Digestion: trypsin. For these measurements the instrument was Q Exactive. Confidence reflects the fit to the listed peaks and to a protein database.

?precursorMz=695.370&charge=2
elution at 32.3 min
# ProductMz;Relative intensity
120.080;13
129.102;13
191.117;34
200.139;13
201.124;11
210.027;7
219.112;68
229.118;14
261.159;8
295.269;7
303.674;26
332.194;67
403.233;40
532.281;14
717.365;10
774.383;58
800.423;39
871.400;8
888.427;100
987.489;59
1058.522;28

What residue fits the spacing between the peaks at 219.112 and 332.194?
The gap comes to 113.082. The residue that fits is leucine or isoleucine (L/I), residue mass 113.084.

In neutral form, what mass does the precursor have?
Take the m/z, subtract 1.00728, multiply what remains by 2, and you get 1388.725 Da.

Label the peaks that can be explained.
y6 532.281
y8 717.365
y9 774.383
y10 888.427
y11 987.489
y12 1058.522
b2 219.112
b3 332.194
b4 403.233
y10-NH3 871.400
a2 191.117
internal-FL 261.159
imm F 120.080

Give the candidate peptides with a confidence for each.
#1 AFLAVNGGQGAASAR - 99%